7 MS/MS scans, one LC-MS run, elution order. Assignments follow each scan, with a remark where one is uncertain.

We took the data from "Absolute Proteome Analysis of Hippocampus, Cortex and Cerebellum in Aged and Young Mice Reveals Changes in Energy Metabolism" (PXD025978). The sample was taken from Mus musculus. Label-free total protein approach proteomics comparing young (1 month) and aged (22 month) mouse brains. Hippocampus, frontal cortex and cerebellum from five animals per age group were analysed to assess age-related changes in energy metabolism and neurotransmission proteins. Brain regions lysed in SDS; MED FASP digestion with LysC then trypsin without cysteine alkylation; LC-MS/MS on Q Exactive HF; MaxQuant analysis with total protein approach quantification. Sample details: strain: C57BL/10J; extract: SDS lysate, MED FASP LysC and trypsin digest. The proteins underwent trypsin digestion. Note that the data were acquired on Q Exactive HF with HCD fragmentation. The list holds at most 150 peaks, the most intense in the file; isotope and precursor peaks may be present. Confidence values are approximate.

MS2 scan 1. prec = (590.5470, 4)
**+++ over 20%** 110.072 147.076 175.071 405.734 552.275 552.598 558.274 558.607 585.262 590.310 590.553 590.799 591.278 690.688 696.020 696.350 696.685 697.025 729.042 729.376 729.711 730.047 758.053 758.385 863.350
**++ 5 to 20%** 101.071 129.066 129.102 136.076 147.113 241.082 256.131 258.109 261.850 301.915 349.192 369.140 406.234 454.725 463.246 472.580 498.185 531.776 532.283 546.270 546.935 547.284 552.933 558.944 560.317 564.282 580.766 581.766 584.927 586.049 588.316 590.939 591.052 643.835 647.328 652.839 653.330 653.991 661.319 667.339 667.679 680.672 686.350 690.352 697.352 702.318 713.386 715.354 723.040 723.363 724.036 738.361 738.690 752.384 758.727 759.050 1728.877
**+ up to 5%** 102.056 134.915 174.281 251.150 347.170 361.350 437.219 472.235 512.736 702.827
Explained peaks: none made
Hits: no reliable match

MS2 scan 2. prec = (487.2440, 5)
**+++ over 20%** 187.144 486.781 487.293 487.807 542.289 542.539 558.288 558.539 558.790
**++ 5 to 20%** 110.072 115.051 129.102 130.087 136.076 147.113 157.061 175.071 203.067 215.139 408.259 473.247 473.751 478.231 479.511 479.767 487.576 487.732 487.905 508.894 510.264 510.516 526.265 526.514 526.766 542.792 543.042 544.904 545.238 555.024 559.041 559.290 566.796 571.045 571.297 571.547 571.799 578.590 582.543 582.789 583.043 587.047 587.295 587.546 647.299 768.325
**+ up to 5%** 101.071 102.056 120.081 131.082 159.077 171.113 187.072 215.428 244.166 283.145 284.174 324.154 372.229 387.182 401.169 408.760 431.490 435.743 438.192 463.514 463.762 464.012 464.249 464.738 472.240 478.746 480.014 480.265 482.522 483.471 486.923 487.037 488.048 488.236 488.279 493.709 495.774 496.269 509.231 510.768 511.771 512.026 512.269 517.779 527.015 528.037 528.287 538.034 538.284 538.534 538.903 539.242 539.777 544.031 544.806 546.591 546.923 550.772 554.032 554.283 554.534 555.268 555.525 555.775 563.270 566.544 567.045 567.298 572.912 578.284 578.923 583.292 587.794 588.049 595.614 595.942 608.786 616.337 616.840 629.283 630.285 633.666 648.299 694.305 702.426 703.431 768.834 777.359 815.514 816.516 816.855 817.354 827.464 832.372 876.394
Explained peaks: none made
Hits: no peptide assigned

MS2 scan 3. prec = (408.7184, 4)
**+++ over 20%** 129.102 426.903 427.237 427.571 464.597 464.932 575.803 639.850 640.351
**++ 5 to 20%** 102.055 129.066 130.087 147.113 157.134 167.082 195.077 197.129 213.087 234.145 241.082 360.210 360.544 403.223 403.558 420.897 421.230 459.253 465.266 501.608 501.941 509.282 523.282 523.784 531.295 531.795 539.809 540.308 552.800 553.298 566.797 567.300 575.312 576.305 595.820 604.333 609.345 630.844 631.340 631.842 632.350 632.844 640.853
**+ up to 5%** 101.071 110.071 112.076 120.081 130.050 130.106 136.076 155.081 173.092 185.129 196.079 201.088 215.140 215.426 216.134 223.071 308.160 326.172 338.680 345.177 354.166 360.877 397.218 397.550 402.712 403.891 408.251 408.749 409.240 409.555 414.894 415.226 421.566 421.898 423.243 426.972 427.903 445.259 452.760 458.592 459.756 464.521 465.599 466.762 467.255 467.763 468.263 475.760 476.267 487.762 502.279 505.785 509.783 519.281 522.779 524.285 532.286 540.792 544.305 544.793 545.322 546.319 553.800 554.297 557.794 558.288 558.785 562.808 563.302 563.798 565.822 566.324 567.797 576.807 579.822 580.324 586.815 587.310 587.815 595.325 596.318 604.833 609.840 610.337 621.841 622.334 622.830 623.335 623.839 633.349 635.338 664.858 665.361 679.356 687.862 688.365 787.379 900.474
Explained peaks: 102.055 (E immonium) | 120.081 (F immonium) | 423.243 (y7²⁺) | 487.762 (y8²⁺) | 523.282 (y9²⁺) | 523.784 (y9²⁺+i) | 524.285 (y9²⁺+2i) | 579.822 (y10²⁺) | 580.324 (y10²⁺+i) | 587.310 (b6) | 635.338 (y5) | 787.379 (b8) | 900.474 (b9)
Hits:
- LDTSGLAELPLFPCR | 35%
- anything else | 65%

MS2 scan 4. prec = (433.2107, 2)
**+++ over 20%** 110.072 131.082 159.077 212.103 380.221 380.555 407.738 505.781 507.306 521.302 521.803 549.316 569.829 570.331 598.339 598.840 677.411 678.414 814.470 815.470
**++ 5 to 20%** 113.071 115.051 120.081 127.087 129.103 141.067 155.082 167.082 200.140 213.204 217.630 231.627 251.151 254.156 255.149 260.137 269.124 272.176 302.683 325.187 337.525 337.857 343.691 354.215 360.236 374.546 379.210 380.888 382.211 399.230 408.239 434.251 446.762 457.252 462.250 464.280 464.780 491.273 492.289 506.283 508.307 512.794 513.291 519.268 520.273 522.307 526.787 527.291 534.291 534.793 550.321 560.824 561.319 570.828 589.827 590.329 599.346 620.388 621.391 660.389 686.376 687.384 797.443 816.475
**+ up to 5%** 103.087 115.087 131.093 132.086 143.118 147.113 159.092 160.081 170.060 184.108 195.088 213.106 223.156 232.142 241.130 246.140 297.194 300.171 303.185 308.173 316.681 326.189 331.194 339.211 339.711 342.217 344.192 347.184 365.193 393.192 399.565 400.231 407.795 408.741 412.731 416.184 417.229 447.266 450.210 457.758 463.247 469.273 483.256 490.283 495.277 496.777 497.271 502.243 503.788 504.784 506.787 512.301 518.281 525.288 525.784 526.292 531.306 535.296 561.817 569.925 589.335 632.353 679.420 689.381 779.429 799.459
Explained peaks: none made
Hits: unknown
Seems to contain ions of: TGPNLHGLFGRK, charge 3, m/z 432.91; its peaks: 147.113 (y1) | 159.077 (b2) | 360.236 (y3) | 483.256 (b5) | 507.306 (y4) | 620.388 (y5) | 677.411 (y6) | 814.470 (y7)

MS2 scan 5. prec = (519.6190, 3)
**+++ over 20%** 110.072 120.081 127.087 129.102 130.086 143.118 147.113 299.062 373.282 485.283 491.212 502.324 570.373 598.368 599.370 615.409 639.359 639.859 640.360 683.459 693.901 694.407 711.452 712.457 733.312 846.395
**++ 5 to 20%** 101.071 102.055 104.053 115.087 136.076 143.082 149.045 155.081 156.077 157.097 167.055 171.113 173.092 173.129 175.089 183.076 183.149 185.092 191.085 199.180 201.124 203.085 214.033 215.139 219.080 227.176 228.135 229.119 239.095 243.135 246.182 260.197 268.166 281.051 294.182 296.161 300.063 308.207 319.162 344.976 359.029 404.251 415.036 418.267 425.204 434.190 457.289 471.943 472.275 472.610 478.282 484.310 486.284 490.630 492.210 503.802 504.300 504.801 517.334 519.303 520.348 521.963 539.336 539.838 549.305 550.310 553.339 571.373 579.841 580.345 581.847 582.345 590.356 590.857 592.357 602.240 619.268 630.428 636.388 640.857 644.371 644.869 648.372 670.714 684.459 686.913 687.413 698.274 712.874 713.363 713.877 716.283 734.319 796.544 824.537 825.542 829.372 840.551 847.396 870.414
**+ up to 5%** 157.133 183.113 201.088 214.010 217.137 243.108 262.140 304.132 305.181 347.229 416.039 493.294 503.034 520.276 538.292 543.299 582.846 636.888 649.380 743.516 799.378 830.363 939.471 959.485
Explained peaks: none made
Hits: no peptide assigned

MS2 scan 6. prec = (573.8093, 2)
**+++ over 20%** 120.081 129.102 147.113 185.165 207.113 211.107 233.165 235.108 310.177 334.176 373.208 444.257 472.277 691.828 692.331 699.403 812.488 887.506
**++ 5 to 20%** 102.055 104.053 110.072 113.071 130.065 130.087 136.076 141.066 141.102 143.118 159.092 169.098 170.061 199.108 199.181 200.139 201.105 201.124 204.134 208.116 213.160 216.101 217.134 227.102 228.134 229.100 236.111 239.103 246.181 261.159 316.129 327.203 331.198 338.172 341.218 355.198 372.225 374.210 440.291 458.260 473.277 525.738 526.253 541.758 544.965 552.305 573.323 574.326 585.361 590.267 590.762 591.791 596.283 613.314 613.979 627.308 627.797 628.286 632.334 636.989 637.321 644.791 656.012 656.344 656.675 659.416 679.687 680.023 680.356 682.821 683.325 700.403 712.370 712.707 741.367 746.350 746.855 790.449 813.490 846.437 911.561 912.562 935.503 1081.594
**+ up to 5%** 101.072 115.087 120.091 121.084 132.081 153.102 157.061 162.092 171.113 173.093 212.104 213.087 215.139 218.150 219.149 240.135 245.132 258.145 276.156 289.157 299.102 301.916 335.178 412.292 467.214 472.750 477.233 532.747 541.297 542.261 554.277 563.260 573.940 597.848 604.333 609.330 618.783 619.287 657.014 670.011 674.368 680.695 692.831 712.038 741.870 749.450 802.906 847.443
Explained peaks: none made
Hits: not identified

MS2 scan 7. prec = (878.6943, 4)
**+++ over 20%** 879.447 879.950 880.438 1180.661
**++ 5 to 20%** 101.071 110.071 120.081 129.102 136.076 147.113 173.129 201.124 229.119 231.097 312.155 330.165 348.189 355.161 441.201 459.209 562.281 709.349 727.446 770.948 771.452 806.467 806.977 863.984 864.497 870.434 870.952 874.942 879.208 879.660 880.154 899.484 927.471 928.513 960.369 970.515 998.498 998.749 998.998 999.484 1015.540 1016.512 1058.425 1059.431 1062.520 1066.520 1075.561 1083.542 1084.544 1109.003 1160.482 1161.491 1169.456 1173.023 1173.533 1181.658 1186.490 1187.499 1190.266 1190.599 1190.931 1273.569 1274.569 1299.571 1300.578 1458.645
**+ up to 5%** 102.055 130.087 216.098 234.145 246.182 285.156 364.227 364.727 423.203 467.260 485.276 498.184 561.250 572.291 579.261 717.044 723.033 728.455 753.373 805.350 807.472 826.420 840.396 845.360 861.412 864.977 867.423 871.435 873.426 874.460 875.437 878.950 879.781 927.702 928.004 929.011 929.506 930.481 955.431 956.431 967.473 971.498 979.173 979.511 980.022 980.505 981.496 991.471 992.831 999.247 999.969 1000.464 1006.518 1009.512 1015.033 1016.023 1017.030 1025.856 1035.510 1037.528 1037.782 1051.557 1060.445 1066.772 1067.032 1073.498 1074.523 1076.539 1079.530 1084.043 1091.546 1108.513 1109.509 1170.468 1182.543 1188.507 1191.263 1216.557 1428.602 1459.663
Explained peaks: none made
Hits: unassigned